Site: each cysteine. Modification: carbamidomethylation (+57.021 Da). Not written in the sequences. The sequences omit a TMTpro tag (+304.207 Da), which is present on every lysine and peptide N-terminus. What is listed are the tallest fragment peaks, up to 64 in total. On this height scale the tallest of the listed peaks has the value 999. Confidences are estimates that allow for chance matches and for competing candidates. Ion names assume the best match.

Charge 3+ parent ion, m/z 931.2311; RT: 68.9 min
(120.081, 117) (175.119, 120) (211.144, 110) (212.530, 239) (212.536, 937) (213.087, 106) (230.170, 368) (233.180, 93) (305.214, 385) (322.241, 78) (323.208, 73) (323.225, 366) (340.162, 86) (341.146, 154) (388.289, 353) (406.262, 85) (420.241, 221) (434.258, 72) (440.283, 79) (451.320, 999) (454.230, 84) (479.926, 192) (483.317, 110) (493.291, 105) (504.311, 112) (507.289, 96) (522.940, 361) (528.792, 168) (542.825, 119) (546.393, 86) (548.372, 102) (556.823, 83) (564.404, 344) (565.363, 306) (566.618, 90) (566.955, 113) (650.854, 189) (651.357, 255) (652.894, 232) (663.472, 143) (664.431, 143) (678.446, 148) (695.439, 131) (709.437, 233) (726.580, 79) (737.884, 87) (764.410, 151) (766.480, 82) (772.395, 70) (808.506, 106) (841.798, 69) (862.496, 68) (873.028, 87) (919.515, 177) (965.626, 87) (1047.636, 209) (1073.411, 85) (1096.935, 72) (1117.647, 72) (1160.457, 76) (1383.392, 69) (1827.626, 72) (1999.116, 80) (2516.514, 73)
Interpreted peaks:
451.320 → y1
305.214 → intact tag
564.404 → y2
709.437 → b7(2+)
652.894 → b6(2+)
420.241 → b1
1047.636 → y7
663.472 → y3
483.317 → b3(2+)
965.626 → b3
873.028 → b10(2+)
340.162 → int PQN
546.393 → y2-H2O
440.283 → int NLLV
Candidate: DIKPQNLLVDPDTAVLK
ID confidence: almost certain, 99%
Runners-up: none
Modifications: only the fixed ones; Calculated mass: 2790.6677 Da; Mass error: +1.4 ppm; Share of listed intensity explained: 30%; Bond coverage: 8 of 16; Organism: Rattus norvegicus

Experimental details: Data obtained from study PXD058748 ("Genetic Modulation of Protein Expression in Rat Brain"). Sample origin: Rattus norvegicus. Conditions of this sample: material: whole brain. Peptides were generated by digestion with trypsin. Setup: Orbitrap Fusion, HCD.